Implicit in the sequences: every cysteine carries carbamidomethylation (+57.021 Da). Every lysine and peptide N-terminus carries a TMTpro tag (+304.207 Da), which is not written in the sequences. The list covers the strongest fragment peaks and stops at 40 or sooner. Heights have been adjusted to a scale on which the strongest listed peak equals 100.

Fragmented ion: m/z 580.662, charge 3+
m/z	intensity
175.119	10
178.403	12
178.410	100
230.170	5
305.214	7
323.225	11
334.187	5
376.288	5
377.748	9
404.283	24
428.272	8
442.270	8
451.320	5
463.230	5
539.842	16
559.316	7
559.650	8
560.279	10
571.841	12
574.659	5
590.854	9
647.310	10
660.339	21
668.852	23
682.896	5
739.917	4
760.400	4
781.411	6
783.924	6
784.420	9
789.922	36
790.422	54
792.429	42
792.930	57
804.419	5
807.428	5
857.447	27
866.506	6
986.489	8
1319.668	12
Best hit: VPPREPLSPSNSR
Probability: 99%
Modifications: only the fixed ones
Molecular formula: C69[13C]7H127N21[15N]2O23
Intensity explained: 34%
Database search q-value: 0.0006
Protein: ERBB receptor feedback inhibitor 1 (ERRFI1, Q9UJM3)
Position in protein: 319-331
Observed mass: 1738.964 Da
Order taken from the database: P2-R4
Explained peaks:
y1: 175.119
y4: 463.230
y5: 560.279
y6: 647.310
y7: 760.400
y8: 857.447
y9: 986.489
y12^2: 668.852
b1: 404.283
b4^2: 377.748
b5^2: 442.270
b8^2: 590.854
b10^2: 682.896
b11^2: 739.917
y12-NH3: 1319.668
y12-NH3^2: 660.339
b5-NH3: 866.506
a1: 376.288
parent-H2O^3: 574.659
cleaved tag: 305.214

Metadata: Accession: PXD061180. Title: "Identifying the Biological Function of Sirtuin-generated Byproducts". Sample species: Homo sapiens. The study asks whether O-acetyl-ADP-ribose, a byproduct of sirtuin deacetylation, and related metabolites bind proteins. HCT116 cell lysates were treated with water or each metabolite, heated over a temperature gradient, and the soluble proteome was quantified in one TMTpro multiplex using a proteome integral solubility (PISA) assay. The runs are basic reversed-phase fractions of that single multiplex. Conditions of this sample: strain: HCT116; material: cell lysate; extract: soluble fraction after 48-58 °C heat gradient; multiplexed treatments: water control, O-acetyl-ADP-ribose, ADP-ribose, nicotinamide, NAD, AMP (1 mM each). Digested with trypsin. Mass spectrometer Orbitrap Fusion Lumos, fragmentation HCD.